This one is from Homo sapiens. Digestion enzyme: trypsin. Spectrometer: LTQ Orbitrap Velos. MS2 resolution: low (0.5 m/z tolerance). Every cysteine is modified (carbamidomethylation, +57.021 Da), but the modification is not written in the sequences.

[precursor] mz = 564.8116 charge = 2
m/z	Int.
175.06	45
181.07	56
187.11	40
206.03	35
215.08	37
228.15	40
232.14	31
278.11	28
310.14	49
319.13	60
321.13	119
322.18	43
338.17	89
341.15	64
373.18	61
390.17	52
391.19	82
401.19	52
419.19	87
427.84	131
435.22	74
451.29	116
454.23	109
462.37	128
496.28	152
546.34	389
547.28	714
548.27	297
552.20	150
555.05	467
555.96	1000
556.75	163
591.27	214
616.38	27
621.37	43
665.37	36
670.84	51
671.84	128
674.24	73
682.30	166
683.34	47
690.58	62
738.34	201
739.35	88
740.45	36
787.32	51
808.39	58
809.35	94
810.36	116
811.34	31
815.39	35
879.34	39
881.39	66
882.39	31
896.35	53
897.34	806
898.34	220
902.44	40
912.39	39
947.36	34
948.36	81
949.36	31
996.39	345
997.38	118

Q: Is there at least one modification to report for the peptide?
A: The answer is yes: a SILAC label on K1 and a heavy SILAC label on R8.

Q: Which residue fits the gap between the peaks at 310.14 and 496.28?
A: Peak-to-peak difference 186.14; matches tryptophan (W), residue mass 186.08.

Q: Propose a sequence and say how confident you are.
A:
#1 K[Label:2H(4)]VSQWWER[Label:13C(6)]: very strong, 99%

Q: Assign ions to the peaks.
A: y1 at 181.07, y2 at 310.14, y3 at 496.28, y4 at 682.30, y5 at 810.36, y6 at 897.34, y7 at 996.39, b2 at 232.14, b3 at 319.13, b7 at 948.36, y4-NH3 at 665.37, y6-H2O at 879.34, b2-NH3 at 215.08, b5-NH3 at 616.38, precursor-H2O^2 at 555.96, y4 M+1 at 683.34, y5 M+1 at 811.34, y6 M+1 at 898.34, b7 M+1 at 949.36, y7 M+1 at 997.38

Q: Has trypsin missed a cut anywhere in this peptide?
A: Missed cleavages: none.

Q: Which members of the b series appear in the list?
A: b2, b3 and b7.

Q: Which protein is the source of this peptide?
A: Very-long-chain (3R)-3-hydroxyacyl-CoA dehydratase 3 (HACD3, Q9P035), residues 85 to 92.

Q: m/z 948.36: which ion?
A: You are looking at b7 at m/z 948.36, which corresponds to the first 7 residues (KVSQWWE), charge 1+.